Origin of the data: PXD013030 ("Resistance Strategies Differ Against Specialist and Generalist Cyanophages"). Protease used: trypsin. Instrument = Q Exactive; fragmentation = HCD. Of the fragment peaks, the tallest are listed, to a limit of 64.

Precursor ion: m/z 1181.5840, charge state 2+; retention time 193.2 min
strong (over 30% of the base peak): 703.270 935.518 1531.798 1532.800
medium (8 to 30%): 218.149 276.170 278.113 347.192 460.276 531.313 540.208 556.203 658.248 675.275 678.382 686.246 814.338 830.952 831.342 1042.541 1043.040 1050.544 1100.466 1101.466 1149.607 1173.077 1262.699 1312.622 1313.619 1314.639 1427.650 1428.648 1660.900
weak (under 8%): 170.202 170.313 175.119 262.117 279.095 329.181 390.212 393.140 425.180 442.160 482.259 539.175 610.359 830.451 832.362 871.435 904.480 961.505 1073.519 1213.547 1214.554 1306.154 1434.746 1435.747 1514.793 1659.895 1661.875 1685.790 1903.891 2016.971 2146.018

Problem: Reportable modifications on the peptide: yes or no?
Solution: Yes, list deamidation on N12.

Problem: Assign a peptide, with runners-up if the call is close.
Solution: YDYNFKPGDIVN(deam)GTVFALEAK
Estimated confidence: very strong

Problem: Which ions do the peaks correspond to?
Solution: y15 13C 1532.800 | y15 1531.798 | y9 935.518 | b5 703.270 | y10 1050.544 | b4 556.203 | b12 13C 1428.648 | b12 1427.650 | y2 218.149 | a5 675.275 | precursor-NH3 2+ 1173.077 | b11 13C 1313.619 | y16 2+ 13C 830.952 | y6 678.382 | int(DYNF) 540.208 | b11 1312.622 | y12 1262.699 | int(YN) 278.113 | y5 531.313 | b6-NH3 814.338 | b9 13C 1101.466 | y3 347.192 | y4 460.276 | y19 2+ 1042.541 | int(FK) 276.170 | b9 1100.466 | y16 13C 1660.900 | y11 1149.607 | b5-NH3 686.246 | y3-H2O 329.181 | b3 442.160 | y16 2+ 830.451 | int(YNF) 425.180 | b2 279.095 | int(DYN) 393.140 | y16 1659.895 | b4-NH3 539.175 | b10 13C 1214.554 | int(NF) 262.117 | y14 13C 1435.747 | y14 1434.746 | b10 1213.547 | int(PGDIV) 482.259 | int(NFK) 390.212

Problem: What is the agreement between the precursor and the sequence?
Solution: Compared with the calculated m/z (1181.5837), the error amounts to +0.2 ppm.

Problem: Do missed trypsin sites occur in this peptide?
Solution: No, none.

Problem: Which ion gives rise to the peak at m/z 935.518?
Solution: The identity of the m/z 935.518 peak is y9: the last 9 residues (GTVFALEAK), charge 1+.